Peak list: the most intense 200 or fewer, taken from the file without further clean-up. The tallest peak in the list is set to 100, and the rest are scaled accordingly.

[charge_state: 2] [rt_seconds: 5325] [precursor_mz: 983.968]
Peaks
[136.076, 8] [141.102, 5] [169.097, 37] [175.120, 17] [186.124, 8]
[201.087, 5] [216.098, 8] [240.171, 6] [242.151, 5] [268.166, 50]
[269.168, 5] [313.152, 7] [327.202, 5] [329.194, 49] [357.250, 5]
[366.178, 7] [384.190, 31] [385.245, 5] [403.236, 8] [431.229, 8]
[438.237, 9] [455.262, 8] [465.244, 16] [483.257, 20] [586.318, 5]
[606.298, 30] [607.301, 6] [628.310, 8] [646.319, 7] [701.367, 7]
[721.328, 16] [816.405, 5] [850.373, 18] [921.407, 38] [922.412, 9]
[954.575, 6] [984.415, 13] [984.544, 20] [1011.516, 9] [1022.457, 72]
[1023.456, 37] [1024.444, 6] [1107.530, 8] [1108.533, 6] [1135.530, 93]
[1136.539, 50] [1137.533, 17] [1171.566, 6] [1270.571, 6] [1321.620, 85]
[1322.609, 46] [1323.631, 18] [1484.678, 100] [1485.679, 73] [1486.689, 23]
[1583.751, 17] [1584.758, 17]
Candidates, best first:
1) AGSPAVYWLTAEDNYPGR 0.99
Modified residues: none; Chemical formula: C89H127N23O28; Calculated mass: 1965.9221 Da; Share of listed intensity explained: 82%; Bond coverage: 13 of 17; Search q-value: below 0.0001; Source protein: GCN5-related N-acetyltransferase (Pden_0549, A1AZG7); Position in protein: 110-127; Species: Paracoccus denitrificans; Neutral mass: 1965.921 Da; Order not fixed by the main ion series: A1-S3, N14-Y15, P16-G17
Marked peaks: 175.120 (y1), 329.194 (y3), 606.298 (y5), 721.328 (y6), 850.373 (y7), 921.407 (y8), 1022.457 (y9), 1135.530 (y10), 1321.620 (y11), 1484.678 (y12), 1583.751 (y13), 216.098 (b3), 313.152 (b4), 384.190 (b5), 483.257 (b6), 646.319 (b7), 366.178 (b5-H2O), 465.244 (b6-H2O), 628.310 (b7-H2O), 455.262 (a6), 141.102 (int. PA-CO), 169.097 (int. PA), 201.087 (int. AE), 268.166 (int. PAV), 431.229 (int. PAVY), 136.076 (imm(Y)), 269.168 (int. PAV iso1), 607.301 (y5 iso1), 922.412 (y8 iso1), 1023.456 (y9 iso1), 1136.539 (y10 iso1), 1137.533 (y10 iso2), 1485.679 (y12 iso1), 1486.689 (y12 iso2), 1584.758 (y13 iso1)

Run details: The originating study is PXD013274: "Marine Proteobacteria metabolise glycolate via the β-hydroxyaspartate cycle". In terms of species, the sample is from Paracoccus denitrificans PD1222. Experimental condition: strain: PD1222; material: cells; time: mid-exponential phase; extract: SDS lysate, tryptic peptides (SP3). Digest: trypsin. What were the spectra measured on? Q Exactive.